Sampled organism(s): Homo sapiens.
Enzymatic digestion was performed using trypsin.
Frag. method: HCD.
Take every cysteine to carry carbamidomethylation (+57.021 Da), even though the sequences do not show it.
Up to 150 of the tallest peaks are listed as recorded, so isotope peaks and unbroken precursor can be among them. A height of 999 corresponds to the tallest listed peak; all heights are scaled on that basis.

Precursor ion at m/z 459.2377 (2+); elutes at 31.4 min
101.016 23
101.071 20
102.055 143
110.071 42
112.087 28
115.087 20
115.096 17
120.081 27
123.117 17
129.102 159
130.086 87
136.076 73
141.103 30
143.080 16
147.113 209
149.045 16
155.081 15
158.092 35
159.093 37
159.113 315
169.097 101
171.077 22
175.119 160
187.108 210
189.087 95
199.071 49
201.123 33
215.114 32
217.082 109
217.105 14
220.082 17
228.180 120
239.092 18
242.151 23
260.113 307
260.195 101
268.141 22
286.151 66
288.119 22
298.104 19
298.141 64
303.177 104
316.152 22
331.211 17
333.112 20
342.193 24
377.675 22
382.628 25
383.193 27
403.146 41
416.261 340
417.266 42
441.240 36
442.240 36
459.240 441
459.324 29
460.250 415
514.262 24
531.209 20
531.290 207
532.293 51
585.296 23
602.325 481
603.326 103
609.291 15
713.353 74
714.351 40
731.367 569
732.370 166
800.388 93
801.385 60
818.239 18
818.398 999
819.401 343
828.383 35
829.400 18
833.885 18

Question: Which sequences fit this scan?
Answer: {"VSEADIQR": "99%"}

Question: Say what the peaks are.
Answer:
| m/z | ion |
|---|---|
| 818.398 | y(7) |
| 731.367 | y(6) |
| 602.325 | y(5) |
| 459.240 | parent++ |
| 819.401 | y(7) isotope |
| 416.261 | y(3) |
| 159.113 | a(2) |
| 187.108 | b(2) |
| 531.290 | y(4) |
| 732.370 | y(6) isotope |
| 175.119 | y(1) |
| 102.055 | immonium E |
| 217.082 | SE internal |
| 303.177 | y(2) |
| 603.326 | y(5) isotope |
| 169.097 | b(2)-H2O |
| 189.087 | SE-CO internal |
| 800.388 | y(7)-H2O |
| 713.353 | y(6)-H2O |
| 286.151 | y(2)-NH3 |
| 298.141 | b(3)-H2O |
| 801.385 | y(7)-H2O isotope |
| 532.293 | y(4) isotope |
| 199.071 | SE-H2O internal |
| 417.266 | y(3) isotope |
| 403.146 | SEAD internal |
| 714.351 | y(6)-H2O isotope |
| 158.092 | y(1)-NH3 |
| 112.087 | immonium R-NH3 |
| 514.262 | y(4)-NH3 |
| 585.296 | y(5)-NH3 |
| 242.151 | IQ internal |
| 316.152 | b(3) |
| 288.119 | SEA internal |
| 101.071 | immonium Q |